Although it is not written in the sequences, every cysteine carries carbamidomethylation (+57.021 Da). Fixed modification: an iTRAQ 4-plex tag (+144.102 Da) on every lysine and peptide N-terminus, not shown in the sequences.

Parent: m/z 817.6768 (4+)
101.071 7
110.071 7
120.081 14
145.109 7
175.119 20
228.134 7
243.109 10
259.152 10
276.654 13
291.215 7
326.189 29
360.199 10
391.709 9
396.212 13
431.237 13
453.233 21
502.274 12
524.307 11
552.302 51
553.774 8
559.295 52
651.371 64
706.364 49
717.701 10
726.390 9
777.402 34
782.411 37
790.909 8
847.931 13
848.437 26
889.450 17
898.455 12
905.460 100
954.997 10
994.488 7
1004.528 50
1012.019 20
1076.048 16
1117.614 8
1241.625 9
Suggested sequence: NHGVVMPDANKENTLNQLVGAAFGAAGQR
Probability: 99%
PTMs: only the fixed ones
Chemical formula: C134[13C]6H227N43[15N]2O43S
Calculated mass: 3266.6822 Da
Mass error: -1.3 ppm
Bond coverage: 24 of 28
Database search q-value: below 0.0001
Protein: Methylmalonate-semialdehyde/malonate-semialdehyde dehydrogenase [acylating], mitochondrial (Aldh6a1, Q9EQ20)
Protein positions: 288-316
Observed mass: 3266.678 Da
Order taken from the database: P7-D8, A9-K11, G27-Q28
Peaks accounted for:
y(1): 175.119
y(3): 360.199
y(4): 431.237
y(5): 502.274
y(6): 559.295
y(7): 706.364
y(8): 777.402
y(9): 848.437
y(10): 905.460
y(11): 1004.528
y(12): 1117.614
b(1): 259.152
b(2): 396.212
b(3): 453.233
b(4): 552.302
b(4)^2: 276.654
b(5): 651.371
b(5)^2: 326.189
b(6): 782.411
b(6)^2: 391.709
b(8): 994.488
b(11)^2: 726.390
b(12)^2: 790.909
b(13)^2: 847.931
b(14)^2: 898.455
b(15)^2: 954.997
b(16)^2: 1012.019
b(17)^2: 1076.048
b(17)^3: 717.701
b(14)-18^2: 889.450
a(4): 524.307
internal LN: 228.134
internal NQ: 243.109
imm(Q): 101.071
imm(H): 110.071
imm(F): 120.081
whole tag: 145.109

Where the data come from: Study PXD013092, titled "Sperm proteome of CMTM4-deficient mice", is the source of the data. Biological source: Mus musculus. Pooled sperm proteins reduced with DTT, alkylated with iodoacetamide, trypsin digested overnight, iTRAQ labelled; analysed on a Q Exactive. Recorded for this sample: material: sperm; itraq mix: Cmtm4 knockout and wild type. Peptides were produced with trypsin as the protease. What were the spectra measured on? Q Exactive.